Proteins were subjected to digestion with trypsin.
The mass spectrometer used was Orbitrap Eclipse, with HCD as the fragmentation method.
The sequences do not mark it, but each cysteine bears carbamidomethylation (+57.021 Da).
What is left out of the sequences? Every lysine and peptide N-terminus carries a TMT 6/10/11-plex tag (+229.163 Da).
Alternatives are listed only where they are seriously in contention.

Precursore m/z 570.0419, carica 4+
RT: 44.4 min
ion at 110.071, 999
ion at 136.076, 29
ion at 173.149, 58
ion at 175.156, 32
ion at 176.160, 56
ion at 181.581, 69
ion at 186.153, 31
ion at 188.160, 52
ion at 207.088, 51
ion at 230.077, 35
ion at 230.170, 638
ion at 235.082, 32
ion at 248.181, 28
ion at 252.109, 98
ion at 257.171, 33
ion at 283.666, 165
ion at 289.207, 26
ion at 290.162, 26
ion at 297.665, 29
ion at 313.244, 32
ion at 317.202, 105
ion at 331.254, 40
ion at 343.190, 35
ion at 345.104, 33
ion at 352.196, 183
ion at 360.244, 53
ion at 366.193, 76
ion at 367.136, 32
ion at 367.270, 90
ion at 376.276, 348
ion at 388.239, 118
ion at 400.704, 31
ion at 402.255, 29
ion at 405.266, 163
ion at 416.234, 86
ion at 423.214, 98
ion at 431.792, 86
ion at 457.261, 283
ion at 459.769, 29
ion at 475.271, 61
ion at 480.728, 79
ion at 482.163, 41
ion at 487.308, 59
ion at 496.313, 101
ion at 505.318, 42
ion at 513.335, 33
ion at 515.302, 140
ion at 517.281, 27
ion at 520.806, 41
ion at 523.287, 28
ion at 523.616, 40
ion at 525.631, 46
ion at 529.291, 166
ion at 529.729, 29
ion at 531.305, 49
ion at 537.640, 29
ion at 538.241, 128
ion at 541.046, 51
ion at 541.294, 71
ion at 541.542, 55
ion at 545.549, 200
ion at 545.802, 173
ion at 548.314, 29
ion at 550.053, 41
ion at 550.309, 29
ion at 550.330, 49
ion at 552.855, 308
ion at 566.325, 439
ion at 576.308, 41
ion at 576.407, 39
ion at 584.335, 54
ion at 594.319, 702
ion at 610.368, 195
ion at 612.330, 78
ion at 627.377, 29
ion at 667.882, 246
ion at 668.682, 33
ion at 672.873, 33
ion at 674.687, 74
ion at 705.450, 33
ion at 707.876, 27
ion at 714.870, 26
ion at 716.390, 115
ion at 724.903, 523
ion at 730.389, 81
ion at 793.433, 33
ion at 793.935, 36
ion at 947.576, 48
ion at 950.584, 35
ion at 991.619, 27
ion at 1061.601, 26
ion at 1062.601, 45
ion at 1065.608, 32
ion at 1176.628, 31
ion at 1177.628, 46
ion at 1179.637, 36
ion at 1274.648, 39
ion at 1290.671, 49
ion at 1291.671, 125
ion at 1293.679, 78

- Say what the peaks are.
  376.276 -> y1 +K; 367.270 -> y2^2 +K; 431.792 -> y3^2 +E; 991.619 -> y4 +E; 496.313 -> y4^2; 552.855 -> y5^2 +L; 610.368 -> y6^2 +D; 667.882 -> y7^2 +D; 724.903 -> y8^2 +N; 793.433 -> y9^2 +H; 529.291 -> y9^3; 317.202 -> b1 +S; 388.239 -> b2 +A; 487.308 -> y4-18^2; 716.390 -> y8-17^2; 457.261 -> b3-98; 594.319 -> b4-98; 297.665 -> b4-98^2; 366.193 -> b5-98^2; 423.214 -> b6-98^2; 480.728 -> b7-98^2; 538.241 -> b8-98^2; 289.207 -> a1; 360.244 -> a2; 545.549 -> precursor-98^4; 230.077 -> int. ND; 252.109 -> int. HN; 345.104 -> int. NDD; 367.136 -> int. HND; 482.163 -> int. HNDD; 110.071 -> Imm-H; 230.170 -> tag ion; 545.802 -> precursor-98^4 isotope; 793.935 -> y9^2 isotope

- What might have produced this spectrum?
  SAS[Phospho]HHNDDLEEKK - 99%

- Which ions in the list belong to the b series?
  b1 and b2.

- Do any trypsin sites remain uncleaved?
  The peptide has 1, after K12.

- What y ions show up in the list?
  y1, y2, y3, y4, y5, y6, y7, y8 and y9.

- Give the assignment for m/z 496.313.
  That's y4^2 at m/z 496.313, in other words the last 4 residues (EEKK), charge 2+.